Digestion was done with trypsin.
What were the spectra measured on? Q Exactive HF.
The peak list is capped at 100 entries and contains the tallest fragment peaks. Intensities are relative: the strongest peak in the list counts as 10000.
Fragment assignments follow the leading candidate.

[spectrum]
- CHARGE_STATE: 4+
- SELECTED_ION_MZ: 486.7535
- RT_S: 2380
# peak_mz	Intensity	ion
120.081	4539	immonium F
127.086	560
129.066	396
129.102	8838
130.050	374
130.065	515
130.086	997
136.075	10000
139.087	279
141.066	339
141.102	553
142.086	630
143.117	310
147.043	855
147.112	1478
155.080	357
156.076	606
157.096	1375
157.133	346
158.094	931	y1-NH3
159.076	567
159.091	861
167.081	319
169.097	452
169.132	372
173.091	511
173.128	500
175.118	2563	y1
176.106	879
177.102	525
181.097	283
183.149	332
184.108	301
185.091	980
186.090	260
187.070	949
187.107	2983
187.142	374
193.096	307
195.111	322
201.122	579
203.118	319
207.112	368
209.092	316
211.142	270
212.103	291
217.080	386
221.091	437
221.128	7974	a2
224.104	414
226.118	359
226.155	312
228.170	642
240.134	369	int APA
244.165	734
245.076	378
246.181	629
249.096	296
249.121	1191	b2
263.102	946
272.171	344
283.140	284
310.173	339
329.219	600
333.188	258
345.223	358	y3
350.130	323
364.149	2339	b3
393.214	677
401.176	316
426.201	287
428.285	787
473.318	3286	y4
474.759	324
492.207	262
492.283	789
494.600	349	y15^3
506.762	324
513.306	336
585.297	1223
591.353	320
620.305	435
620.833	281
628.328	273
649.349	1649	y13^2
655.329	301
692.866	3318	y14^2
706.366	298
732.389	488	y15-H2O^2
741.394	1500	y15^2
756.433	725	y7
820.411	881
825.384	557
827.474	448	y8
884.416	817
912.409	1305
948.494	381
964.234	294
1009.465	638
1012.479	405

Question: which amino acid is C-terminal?
Residue: arginine (R).

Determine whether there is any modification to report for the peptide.
No modifications to list.

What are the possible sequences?
1) TFDVPSGGAERAPADKAVR (confidence 0.99)

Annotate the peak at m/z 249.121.
Assignment for m/z 249.121: b2, i.e. the first 2 residues (TF), charge 1+.